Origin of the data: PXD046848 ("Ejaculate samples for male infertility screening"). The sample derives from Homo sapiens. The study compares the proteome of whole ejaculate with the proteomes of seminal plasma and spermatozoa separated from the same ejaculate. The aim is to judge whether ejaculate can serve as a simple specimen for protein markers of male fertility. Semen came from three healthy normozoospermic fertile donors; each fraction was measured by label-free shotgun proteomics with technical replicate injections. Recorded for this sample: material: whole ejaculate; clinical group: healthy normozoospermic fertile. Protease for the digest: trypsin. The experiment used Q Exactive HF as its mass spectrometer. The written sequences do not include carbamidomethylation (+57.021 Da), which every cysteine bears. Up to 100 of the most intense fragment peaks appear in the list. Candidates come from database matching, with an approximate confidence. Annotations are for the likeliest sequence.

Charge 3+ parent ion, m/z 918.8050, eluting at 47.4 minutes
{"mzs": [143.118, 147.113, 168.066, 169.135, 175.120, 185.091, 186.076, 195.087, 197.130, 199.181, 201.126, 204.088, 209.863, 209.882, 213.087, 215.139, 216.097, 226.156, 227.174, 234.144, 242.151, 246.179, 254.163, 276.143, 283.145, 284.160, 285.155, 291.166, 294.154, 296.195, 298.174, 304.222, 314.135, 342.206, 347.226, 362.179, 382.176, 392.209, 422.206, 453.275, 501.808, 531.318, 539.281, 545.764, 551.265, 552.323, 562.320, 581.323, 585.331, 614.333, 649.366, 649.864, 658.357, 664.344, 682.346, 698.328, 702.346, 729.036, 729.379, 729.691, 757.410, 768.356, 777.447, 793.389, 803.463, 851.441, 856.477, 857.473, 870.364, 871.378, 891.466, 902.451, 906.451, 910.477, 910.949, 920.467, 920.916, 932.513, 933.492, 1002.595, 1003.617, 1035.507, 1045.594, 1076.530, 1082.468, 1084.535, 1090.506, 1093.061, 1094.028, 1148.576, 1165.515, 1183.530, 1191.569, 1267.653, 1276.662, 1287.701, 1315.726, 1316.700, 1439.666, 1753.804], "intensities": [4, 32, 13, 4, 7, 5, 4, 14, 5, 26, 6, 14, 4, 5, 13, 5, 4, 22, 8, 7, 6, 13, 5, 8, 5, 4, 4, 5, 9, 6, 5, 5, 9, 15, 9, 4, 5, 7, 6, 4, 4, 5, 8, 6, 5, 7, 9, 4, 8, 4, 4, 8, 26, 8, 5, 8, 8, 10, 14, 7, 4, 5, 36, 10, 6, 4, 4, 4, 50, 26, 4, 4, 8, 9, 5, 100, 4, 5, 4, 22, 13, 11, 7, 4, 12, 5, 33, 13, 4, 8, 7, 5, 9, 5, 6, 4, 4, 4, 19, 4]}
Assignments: y1 147.11; a2 199.18; b2 227.17; y2 246.18; internal PVS 284.16; y5^2+ 291.17; internal PDT 314.14; b3 342.21; y3 347.23; y8^2+ 453.28; y9^2+ 501.81; internal PDTPK 539.28; y10^2+ 552.32; y5 581.32; b6-H2O 649.37; y12-NH3^2+ 649.86; y12^2+ 658.36; internal PRPTMD 698.33; y7 777.45; y15-NH3^2+ 793.39; y9 1002.60; y19-H2O^2+ 1035.51; y20-NH3^2+ 1084.54; y20^2+ 1093.06; b11 1267.65; y12 1315.73; b13 1439.67
Sequence: LLDLDPRPTMDGDPDTPKPVSFTVK
Match confidence: high, 99%
Competing matches: none
Molecular formula: C122H196N30O40S; Calculated monoisotopic mass: 2753.3946 Da; Error: -0.5 ppm; Backbone bonds with an ion: 13 of 24; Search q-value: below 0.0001; Protein match: Cathelicidin antimicrobial peptide (CAMP, P49913); Location: 58-82; Taxon: Homo sapiens; Neutral mass: 2753.393 Da; Residues whose order the peaks leave open: L4-D5, P6-D11, G12-D13, P14-D15, P19-V20, S21-F22